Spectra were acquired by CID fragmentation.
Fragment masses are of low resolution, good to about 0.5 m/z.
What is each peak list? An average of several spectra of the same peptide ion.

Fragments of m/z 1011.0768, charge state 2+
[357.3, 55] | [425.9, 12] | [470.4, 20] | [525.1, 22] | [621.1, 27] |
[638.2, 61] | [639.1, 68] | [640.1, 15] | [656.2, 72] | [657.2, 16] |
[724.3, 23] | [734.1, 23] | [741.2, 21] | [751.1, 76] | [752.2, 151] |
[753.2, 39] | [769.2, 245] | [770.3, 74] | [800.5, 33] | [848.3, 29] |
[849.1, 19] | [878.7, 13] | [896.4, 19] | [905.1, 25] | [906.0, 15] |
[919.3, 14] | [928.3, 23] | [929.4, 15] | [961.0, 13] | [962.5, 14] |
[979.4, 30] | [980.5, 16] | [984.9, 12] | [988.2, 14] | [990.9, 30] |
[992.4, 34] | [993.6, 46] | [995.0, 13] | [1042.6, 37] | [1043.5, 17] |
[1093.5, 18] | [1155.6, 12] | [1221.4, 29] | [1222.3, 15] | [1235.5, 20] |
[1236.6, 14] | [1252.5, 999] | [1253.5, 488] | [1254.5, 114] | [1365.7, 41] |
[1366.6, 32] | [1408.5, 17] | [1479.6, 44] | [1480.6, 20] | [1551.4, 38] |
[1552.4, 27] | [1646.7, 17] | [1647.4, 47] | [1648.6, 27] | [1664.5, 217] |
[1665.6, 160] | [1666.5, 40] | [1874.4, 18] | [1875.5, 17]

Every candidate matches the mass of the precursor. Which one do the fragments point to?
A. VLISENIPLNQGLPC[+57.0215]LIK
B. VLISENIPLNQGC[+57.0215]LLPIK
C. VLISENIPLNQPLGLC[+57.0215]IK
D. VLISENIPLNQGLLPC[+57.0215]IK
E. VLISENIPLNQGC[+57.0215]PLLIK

Best fit: B
b and y ions matched: 16 for A, 19 for B, 15 for C, 15 for D and 16 for E.

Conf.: very strong, 99%
Marked peaks: 357.3 y3 | 470.4 y4 | 525.1 b5-NH3 | 638.2 b6-H2O | 639.1 b6-NH3 | 640.1 b6-NH3 iso1 | 656.2 b6 | 657.2 b6 iso1 | 741.2 a7 | 751.1 b7-H2O | 752.2 b7-NH3 | 753.2 b7-NH3 iso1 | 769.2 b7 | 770.3 b7 iso1 | 800.5 y7 | 905.1 y16^2+ | 928.3 y8 | 929.4 y8 iso1 | 979.4 b9 | 980.5 b9 iso1 | 1042.6 y9 | 1043.5 y9 iso1 | 1093.5 b10 | 1221.4 b11 | 1222.3 b11 iso1 | 1235.5 y11-NH3 | 1236.6 y11-NH3 iso1 | 1252.5 y11 | 1253.5 y11 iso1 | 1365.7 y12 | 1366.6 y12 iso1 | 1479.6 y13 | 1480.6 y13 iso1 | 1664.5 b15 | 1665.6 b15 iso1